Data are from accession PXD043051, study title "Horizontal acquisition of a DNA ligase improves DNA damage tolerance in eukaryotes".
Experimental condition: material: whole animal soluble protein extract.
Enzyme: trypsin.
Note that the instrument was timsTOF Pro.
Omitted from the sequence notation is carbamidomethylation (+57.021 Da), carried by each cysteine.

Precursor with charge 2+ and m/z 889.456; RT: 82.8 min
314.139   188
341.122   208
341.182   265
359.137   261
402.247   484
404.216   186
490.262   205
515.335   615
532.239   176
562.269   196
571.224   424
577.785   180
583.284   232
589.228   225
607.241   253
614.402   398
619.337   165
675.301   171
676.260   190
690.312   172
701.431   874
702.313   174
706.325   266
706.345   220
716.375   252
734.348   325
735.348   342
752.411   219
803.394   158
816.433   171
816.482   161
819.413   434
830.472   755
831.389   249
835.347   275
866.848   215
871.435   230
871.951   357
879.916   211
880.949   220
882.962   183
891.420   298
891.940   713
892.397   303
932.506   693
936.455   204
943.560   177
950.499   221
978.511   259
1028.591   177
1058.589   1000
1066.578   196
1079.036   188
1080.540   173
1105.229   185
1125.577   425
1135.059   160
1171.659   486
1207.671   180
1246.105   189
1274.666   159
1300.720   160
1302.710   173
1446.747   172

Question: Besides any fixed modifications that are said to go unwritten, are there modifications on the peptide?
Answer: No, none.

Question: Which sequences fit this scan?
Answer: GMSTTEIDLESVLQVR [0.99]

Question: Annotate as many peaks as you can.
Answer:
b4-H2O+	359.137
y3+	402.247
y4+	515.335
b6-H2O+	589.228
b6+	607.241
y5+	614.402
y6+	701.431
b7-H2O+	702.313
y7+	830.472
b8+	835.347
precursor-NH3++	880.949
y8+	943.560
y9+	1058.589
y10+	1171.659
y11+	1300.720

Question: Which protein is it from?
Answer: Uncharacterized protein (EDS130_LOCUS34245, A0A814PTV5, Adineta ricciae), residues 46 to 61; number of other genes with the same peptide: 1.

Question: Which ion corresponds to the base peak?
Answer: The peak at m/z 1058.589 comes from y9+, that is, the last 9 residues (DLESVLQVR), charge 1+.

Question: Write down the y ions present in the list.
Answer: y3, y4, y5, y6, y7, y8, y9, y10 and y11.